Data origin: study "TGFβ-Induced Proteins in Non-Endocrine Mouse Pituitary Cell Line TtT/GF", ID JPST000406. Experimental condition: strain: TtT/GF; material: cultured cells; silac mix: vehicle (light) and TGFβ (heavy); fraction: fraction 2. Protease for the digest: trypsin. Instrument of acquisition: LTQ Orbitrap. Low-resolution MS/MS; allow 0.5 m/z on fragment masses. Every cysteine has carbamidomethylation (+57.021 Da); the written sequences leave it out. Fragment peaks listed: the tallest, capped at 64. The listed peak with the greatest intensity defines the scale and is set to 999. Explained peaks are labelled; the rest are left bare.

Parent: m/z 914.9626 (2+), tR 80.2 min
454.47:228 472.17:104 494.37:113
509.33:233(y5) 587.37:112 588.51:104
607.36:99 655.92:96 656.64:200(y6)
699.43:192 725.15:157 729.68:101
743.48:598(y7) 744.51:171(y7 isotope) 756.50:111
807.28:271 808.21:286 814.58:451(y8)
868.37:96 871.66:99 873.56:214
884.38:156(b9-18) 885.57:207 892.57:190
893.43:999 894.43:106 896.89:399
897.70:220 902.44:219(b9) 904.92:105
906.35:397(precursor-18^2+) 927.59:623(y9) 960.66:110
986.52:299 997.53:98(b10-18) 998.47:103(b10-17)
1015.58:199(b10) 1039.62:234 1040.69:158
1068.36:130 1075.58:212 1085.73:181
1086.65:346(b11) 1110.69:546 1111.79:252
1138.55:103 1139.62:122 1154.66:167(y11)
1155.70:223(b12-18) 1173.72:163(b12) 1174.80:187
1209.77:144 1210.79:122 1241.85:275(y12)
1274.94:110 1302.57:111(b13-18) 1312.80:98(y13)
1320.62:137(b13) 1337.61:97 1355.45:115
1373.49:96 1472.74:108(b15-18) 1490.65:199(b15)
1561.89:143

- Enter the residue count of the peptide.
  Its length is 18 residues.

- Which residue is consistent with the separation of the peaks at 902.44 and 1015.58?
  Gap of 113.14 observed, consistent with residue mass 113.08 for leucine or isoleucine (L/I).

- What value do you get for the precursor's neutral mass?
  The m/z less the proton mass (1.00728), all multiplied by 2, is 1827.911 Da.

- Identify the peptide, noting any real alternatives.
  {"GDTDQASNILASFGLSAR[Label:13C(6)]": "99%"}